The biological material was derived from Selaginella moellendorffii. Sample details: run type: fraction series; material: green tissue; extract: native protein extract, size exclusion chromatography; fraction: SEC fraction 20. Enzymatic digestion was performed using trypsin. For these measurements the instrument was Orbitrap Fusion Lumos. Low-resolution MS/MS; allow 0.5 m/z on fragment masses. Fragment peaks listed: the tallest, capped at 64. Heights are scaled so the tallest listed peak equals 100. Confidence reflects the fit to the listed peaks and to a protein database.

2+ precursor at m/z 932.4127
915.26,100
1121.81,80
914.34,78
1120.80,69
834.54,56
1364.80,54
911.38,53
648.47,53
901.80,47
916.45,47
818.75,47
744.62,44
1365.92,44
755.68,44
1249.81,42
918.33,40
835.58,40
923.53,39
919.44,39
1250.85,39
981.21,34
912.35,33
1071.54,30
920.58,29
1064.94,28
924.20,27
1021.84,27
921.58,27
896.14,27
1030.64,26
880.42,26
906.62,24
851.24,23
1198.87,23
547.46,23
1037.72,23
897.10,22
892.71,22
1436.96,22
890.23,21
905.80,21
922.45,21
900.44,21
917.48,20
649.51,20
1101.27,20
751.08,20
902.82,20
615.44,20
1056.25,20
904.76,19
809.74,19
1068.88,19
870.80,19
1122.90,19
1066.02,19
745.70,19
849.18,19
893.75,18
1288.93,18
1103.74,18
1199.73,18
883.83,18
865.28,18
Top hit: VEEAADEGQTWTDWAR
Probability: 0.90
Mods: none; Share of listed intensity explained: 30%; Cleavages seen: 7 of 15; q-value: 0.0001; Precursor neutral mass: 1862.811 Da; Order not shown by the fragments: V1-E2, E3-A5, G8-T10, D13-R16
Labelled peaks: y4 (547.46); y5 (648.47); y6 (834.54); y9 (1120.80); y10 (1249.81); y11 (1364.80); y14 2+ (818.75); b6 (615.44); b7 (744.62); b10 (1030.64); y9-NH3 (1103.74); prec-H2O 2+ (923.53); y5 13C (649.51); b7 13C (745.70); y10 13C (1250.85); y11 13C (1365.92)